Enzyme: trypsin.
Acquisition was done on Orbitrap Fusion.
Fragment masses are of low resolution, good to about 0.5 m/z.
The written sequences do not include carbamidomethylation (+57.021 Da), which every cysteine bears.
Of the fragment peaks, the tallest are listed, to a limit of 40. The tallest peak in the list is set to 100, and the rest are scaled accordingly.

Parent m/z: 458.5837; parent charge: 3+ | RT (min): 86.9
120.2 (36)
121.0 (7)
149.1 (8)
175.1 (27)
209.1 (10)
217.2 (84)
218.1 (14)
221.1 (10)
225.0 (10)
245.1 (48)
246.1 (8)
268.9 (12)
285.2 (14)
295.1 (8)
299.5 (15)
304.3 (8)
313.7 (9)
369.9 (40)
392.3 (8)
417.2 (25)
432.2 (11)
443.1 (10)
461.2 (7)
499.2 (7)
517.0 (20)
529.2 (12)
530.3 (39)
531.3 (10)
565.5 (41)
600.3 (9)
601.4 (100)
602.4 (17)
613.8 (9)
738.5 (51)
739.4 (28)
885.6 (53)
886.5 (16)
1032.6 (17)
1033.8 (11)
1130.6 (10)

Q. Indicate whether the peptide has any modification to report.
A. No modification to report.

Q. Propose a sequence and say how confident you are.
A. FPPFFHALLER
ID confidence: 0.99

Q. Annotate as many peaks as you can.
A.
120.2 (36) [immonium F]
121.0 (7) [n/a]
149.1 (8) [n/a]
175.1 (27) [y1]
209.1 (10) [y3^2]
217.2 (84) [a2]
218.1 (14) [n/a]
221.1 (10) [n/a]
225.0 (10) [n/a]
245.1 (48) [b2]
246.1 (8) [n/a]
268.9 (12) [n/a]
285.2 (14) [n/a]
295.1 (8) [n/a]
299.5 (15) [n/a]
304.3 (8) [y2]
313.7 (9) [n/a]
369.9 (40) [y6^2]
392.3 (8) [n/a]
417.2 (25) [y3]
432.2 (11) [n/a]
443.1 (10) [y7^2]
461.2 (7) [a4]
499.2 (7) [n/a]
517.0 (20) [y8^2]
529.2 (12) [n/a]
530.3 (39) [y4]
531.3 (10) [y4 13C]
565.5 (41) [y9^2]
600.3 (9) [b10^2]
601.4 (100) [y5]
602.4 (17) [y5 13C]
613.8 (9) [y10^2]
738.5 (51) [y6]
739.4 (28) [y6 13C]
885.6 (53) [y7]
886.5 (16) [y7 13C]
1032.6 (17) [y8]
1033.8 (11) [y8 13C]
1130.6 (10) [n/a]

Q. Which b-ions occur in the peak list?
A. b2 and b10.

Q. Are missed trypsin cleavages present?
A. Count: 0.

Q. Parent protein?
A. Glutamate-1-semialdehyde 2,1-aminomutase (hemL, A0QR33), residues 395 to 405.